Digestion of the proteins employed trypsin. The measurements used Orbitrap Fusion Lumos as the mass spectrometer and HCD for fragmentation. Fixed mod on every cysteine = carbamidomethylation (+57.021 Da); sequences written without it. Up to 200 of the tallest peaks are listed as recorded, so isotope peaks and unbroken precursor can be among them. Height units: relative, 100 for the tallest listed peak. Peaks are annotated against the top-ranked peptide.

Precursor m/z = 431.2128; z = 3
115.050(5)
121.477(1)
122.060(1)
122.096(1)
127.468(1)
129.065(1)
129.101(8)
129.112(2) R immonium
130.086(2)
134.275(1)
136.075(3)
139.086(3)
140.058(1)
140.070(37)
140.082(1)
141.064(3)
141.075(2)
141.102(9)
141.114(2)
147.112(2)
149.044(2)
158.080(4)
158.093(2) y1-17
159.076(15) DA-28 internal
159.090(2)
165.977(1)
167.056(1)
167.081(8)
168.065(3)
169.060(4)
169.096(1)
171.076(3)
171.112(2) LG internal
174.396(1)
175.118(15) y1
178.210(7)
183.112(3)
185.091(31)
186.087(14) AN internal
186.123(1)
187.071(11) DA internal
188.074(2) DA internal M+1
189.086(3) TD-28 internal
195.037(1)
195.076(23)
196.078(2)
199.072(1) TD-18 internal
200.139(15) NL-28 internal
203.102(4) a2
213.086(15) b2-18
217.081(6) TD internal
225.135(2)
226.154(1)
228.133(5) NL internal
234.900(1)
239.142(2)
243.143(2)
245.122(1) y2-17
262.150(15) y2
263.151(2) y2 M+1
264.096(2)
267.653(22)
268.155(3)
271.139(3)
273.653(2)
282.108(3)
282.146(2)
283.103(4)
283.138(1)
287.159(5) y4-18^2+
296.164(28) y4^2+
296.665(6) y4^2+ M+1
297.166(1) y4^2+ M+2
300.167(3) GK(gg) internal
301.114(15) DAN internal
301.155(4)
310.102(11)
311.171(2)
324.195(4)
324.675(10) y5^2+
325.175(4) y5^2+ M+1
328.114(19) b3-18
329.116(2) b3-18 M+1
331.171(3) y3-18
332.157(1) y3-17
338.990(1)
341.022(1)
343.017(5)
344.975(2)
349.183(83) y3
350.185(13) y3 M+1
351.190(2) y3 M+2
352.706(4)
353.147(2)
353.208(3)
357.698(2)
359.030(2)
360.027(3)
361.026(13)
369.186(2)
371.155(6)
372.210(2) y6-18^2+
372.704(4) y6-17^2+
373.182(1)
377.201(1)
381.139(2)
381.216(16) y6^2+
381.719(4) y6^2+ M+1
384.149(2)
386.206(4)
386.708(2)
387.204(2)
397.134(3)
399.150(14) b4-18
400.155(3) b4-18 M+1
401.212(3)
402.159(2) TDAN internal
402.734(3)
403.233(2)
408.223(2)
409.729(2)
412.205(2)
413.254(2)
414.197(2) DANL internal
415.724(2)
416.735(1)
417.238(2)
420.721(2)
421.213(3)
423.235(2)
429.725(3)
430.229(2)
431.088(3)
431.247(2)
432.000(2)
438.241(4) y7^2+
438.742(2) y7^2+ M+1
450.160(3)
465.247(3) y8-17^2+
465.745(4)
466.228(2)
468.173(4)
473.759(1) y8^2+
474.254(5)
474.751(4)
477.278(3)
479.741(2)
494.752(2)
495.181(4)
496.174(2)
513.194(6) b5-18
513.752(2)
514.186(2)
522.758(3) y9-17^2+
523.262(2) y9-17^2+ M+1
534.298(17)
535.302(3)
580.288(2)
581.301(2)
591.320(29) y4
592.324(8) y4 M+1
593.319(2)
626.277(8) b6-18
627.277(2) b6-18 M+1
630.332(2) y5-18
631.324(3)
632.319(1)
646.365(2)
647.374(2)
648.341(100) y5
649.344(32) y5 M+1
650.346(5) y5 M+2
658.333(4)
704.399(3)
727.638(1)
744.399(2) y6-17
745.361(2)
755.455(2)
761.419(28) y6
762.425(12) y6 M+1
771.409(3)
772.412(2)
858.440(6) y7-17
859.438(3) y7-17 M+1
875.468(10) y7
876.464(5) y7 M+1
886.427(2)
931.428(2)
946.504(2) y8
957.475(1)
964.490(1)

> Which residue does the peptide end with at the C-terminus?
The residue is arginine (R).

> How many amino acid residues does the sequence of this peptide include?
Peptide length = 11 residues.

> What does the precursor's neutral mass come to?
1290.617 Da, from (m/z − 1.00728) × 3.

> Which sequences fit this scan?
ETDANLGK(gg)SSR
Reliability: 99%
Lower-ranked matches: n/a

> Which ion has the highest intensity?
You are looking at y5 at m/z 648.341, which corresponds to the last 5 residues (GKSSR), charge 1+.

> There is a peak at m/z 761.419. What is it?
The ion at m/z 761.419 is y6, corresponding to the last 6 residues (LGKSSR), charge 1+.

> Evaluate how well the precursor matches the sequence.
The error is +0.1 ppm, given a calculated m/z of 431.2127.